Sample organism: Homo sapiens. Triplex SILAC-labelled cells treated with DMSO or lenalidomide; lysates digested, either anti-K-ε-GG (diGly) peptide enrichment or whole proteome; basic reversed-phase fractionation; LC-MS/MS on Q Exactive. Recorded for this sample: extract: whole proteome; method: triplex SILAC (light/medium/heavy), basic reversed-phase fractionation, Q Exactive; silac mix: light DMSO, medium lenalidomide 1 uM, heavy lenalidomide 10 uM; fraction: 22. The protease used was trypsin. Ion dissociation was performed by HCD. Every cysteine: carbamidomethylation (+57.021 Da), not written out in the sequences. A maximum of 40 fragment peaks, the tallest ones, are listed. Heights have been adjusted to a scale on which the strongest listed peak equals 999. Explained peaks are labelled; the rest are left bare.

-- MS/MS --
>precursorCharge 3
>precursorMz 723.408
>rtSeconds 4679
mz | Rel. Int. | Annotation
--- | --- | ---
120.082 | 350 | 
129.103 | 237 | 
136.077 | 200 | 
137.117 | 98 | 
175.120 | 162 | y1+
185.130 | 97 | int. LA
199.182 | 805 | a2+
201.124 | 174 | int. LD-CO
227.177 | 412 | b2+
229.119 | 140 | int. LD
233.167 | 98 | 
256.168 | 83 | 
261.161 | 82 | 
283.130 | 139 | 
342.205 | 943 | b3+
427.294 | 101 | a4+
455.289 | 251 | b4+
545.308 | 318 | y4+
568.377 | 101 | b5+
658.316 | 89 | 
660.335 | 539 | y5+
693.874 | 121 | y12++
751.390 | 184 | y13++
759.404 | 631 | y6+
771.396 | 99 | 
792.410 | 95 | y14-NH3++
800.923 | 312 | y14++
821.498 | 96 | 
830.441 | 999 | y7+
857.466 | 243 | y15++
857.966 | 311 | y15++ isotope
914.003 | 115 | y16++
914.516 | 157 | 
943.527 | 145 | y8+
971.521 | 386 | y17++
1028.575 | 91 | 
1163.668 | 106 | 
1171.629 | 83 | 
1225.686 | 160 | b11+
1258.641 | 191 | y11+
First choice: LLDLLVDKSNNLAVDQLER
Estimated probability: 99%
Next best: none close
Calculated mass: 2167.1848 Da; Explained intensity: 80%; Source protein: ATPase family AAA domain-containing protein 2B (ATAD2B, Q9ULI0); Location: 1404-1422; Precursor neutral mass: 2167.202 Da